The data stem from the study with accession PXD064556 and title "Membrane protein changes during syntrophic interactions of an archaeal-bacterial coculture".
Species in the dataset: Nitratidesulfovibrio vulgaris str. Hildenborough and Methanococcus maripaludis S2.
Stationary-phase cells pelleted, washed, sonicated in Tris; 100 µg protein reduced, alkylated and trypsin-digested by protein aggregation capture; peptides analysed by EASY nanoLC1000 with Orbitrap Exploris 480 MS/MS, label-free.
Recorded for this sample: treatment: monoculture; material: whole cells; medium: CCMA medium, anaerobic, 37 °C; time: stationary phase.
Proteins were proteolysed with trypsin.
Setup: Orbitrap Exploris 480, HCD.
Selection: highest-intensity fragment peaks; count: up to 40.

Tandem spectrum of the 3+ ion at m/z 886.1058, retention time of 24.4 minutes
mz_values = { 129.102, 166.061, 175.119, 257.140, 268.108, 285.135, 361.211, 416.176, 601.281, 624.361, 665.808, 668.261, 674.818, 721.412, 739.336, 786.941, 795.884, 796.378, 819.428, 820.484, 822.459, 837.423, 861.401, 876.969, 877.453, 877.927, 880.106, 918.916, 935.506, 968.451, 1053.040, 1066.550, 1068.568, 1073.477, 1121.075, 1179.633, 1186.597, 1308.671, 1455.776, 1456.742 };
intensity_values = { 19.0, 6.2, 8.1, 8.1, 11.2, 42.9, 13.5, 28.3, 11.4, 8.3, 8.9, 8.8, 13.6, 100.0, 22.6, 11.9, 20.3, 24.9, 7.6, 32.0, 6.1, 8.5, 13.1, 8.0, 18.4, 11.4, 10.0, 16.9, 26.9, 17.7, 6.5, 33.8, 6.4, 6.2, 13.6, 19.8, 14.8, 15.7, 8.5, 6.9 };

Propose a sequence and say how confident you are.
FHMHDKYNKFEIMDVPHLQAR
Est. probability: 99%

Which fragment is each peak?
- y1, 175.119
- a2, 257.140
- b2, 285.135
- y6^2, 361.211
- b3, 416.176
- b9^2, 601.281
- y5, 624.361
- b10-H2O^2, 665.808
- b5, 668.261
- b10^2, 674.818
- y6, 721.412
- b11^2, 739.336
- b12^2, 795.884
- y7, 820.484
- b13^2, 861.401
- precursor-H2O^3, 880.106
- b14^2, 918.916
- y8, 935.506
- b15^2, 968.451
- y9, 1066.550
- b8, 1073.477
- y18^2, 1121.075
- y10, 1179.633
- y19^2, 1186.597
- y11, 1308.671

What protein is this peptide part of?
Uncharacterized protein (MMP0302, Q6M0G9, Methanococcus maripaludis), residues 82 to 102.

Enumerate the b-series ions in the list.
b2, b3, b5, b8, b9, b10, b11, b12, b13, b14 and b15.

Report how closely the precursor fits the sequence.
The m/z should be 886.1019 in theory, so the error is +4.4 ppm.

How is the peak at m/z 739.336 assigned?
The m/z 739.336 peak is b11^2, meaning the first 11 residues (FHMHDKYNKFE), charge 2+.